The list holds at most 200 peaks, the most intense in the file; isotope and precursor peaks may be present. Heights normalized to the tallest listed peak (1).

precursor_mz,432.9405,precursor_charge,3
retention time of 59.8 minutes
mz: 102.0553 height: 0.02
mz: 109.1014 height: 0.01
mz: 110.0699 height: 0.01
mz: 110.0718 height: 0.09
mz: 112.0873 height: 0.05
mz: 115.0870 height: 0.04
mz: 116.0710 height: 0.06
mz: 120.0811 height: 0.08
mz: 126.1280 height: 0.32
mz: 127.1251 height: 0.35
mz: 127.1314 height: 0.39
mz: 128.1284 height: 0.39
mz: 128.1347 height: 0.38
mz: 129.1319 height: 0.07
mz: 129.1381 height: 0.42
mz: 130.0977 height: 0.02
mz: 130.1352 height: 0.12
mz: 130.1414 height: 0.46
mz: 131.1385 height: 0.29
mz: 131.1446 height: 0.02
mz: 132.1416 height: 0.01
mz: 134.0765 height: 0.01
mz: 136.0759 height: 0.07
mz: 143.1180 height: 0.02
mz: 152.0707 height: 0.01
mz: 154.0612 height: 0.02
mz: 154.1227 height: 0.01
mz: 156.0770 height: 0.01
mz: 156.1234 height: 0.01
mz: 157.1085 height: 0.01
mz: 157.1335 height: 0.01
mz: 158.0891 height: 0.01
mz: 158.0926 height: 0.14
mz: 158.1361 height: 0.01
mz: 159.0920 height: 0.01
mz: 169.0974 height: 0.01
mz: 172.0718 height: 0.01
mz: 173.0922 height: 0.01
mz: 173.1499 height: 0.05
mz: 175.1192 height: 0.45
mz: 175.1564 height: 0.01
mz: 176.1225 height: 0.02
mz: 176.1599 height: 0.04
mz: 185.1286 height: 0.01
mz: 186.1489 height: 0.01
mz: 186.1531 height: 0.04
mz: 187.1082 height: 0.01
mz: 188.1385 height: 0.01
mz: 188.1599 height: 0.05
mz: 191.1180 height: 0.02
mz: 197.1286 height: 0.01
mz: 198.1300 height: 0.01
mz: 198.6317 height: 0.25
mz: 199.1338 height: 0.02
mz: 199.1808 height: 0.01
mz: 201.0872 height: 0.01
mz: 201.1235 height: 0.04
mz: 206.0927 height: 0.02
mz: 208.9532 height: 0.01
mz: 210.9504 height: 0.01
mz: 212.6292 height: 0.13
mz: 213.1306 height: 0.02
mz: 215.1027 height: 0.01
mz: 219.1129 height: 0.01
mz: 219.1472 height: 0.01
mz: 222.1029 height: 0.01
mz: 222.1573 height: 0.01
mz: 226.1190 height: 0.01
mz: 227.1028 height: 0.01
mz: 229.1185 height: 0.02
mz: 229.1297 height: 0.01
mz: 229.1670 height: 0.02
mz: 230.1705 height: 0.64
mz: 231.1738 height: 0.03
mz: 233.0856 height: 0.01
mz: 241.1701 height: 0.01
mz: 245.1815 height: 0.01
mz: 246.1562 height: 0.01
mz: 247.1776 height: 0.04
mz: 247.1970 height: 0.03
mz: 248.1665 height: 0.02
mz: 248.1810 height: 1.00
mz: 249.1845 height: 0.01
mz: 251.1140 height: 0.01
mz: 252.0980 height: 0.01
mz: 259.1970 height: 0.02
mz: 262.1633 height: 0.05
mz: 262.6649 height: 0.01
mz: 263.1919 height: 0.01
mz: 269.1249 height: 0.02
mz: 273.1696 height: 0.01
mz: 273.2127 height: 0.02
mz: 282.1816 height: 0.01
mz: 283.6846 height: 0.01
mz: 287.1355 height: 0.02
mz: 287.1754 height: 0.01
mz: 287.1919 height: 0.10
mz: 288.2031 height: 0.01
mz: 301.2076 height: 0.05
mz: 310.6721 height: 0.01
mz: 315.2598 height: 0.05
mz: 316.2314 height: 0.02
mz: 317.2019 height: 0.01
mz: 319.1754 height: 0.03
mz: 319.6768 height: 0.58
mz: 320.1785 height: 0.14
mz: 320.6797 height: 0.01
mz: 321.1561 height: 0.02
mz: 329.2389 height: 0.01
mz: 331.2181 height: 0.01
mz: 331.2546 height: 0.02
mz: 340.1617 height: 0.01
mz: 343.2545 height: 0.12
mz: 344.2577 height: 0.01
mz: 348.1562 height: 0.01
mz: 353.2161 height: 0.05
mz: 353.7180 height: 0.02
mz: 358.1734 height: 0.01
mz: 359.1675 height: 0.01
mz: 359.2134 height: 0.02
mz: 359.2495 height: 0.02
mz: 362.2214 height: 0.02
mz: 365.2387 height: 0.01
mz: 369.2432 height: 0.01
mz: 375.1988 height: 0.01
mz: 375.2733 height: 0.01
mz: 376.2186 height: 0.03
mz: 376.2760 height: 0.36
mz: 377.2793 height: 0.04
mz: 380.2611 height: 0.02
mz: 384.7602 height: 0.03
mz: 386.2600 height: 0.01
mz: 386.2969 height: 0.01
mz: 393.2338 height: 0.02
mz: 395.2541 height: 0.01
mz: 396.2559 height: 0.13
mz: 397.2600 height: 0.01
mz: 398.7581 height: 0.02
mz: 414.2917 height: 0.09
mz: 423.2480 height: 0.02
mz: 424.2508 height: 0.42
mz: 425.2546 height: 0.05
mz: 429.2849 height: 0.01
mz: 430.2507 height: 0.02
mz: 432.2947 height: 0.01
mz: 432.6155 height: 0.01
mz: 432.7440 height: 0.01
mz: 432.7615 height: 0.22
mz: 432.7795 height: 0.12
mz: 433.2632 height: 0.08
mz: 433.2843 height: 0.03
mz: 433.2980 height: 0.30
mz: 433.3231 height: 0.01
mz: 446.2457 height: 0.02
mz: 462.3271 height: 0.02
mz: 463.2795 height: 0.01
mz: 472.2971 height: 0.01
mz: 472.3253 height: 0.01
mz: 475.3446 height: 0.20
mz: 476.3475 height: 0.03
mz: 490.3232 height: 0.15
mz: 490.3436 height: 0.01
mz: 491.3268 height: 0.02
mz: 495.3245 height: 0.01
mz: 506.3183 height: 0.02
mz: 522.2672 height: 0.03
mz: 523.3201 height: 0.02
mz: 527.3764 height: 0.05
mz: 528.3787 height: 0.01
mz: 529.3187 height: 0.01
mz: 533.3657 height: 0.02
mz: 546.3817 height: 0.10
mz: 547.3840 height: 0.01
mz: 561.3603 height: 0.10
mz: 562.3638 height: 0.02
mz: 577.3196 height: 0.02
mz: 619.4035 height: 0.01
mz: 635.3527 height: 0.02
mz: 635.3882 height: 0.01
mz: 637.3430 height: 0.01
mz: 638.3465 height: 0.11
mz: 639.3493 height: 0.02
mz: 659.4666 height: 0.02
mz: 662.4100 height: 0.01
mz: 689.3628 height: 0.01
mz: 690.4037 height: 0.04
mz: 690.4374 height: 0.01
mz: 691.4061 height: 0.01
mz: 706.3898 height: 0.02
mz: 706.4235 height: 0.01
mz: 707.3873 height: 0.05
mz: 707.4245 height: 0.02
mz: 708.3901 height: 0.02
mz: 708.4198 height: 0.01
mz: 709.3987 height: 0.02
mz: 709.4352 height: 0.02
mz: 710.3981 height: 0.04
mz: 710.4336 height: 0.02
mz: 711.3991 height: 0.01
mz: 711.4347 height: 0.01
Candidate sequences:
* [+229.1629]-GHVDLAVK[+229.1629] - 99%
Modifications: a TMT 6/10/11-plex tag on the N-terminus and a TMT 6/10/11-plex tag on K8; Calculated monoisotopic mass: 1295.7967 Da; Error: +2.3 ppm; Explained intensity: 55%; Bond coverage: 7 of 7; Neutral mass: 1295.800 Da; Residues the ladder does not order: none
Marked peaks:
376.2760,y1 +K[+229.1629]
475.3446,y2 +V
546.3817,y3 +A
659.4666,y4 +L
287.1919,b1 +[+229.1629]-G
424.2508,b2 +H
212.6292,b2^2+
523.3201,b3 +V
262.1633,b3^2+
638.3465,b4 +D
319.6768,b4^2+
376.2186,b5^2+ +L
359.2495,y1-NH3
310.6721,b4-H2O^2+
259.1970,a1
396.2559,a2
495.3245,a3
110.0718,H immonium
230.1705,cleaved tag
126.1280,tag reporter
127.1251,tag reporter
127.1314,tag reporter
128.1284,tag reporter
128.1347,tag reporter
129.1319,tag reporter
129.1381,tag reporter
130.1352,tag reporter
130.1414,tag reporter
131.1385,tag reporter
131.1446,tag reporter
132.1416,tag reporter 13C
213.1306,b2^2+ 13C
231.1738,cleaved tag 13C
262.6649,b3^2+ 13C
320.1785,b4^2+ 13C
320.6797,b4^2+ 13C2
377.2793,y1 13C
397.2600,a2 13C
425.2546,b2 13C
476.3475,y2 13C
547.3840,y3 13C
639.3493,b4 13C

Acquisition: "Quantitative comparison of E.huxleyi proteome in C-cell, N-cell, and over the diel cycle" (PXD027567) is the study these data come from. Source organism: Emiliania huxleyi. Cleaved with trypsin. Acquisition details: instrument Q Exactive HF, fragmentation HCD.